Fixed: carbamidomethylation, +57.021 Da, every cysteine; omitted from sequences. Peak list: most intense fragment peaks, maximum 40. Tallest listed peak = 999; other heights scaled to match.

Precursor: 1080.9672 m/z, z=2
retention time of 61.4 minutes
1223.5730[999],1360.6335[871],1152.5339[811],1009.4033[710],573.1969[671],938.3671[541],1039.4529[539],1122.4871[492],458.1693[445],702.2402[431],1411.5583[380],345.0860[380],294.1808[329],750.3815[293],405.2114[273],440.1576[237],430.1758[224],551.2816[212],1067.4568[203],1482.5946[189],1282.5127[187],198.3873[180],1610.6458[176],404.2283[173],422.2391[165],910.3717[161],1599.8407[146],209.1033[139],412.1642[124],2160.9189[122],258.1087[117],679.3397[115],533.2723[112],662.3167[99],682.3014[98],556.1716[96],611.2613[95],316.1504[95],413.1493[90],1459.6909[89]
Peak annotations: {"y2 +FK": 294.1808, "y3 +Q": 422.2391, "y4 +E": 551.2816, "y5 +Q": 679.3397, "y6 +A": 750.3815, "y8 +CE": 1039.4529, "y9 +L": 1152.5339, "y10 +A": 1223.5730, "y11 +H": 1360.6335, "y12 +V": 1459.6909, "b3 +CN(-nh3)S": 345.0860, "b4 +L": 458.1693, "b5 +D": 573.1969, "b6 +E": 702.2402, "b8 +VH": 938.3671, "b9 +A": 1009.4033, "b10 +L": 1122.4871, "b11 +C": 1282.5127, "b12 +E": 1411.5583, "b13 +A": 1482.5946, "b14 +Q": 1610.6458, "y3-H2O": 404.2283, "y3-NH3": 405.2114, "y4-H2O": 533.2723, "y5-NH3": 662.3167, "b4-H2O": 440.1576, "b5-NH3": 556.1716, "a4": 430.1758, "a8": 910.3717, "precursor": 2160.9189, "internal HA": 209.1033, "internal QE": 258.1087, "internal SLD": 316.1504}
Peptide call: CN(-nh3)SLDEVHALCEAQEQFK
Assignment confidence: 75%
Close rivals: none

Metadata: Species of origin: Schistosoma mansoni. Conditions of this sample: material: esophageal fragment; time: adult, 45 days after mouse infection. The protease here was trypsin.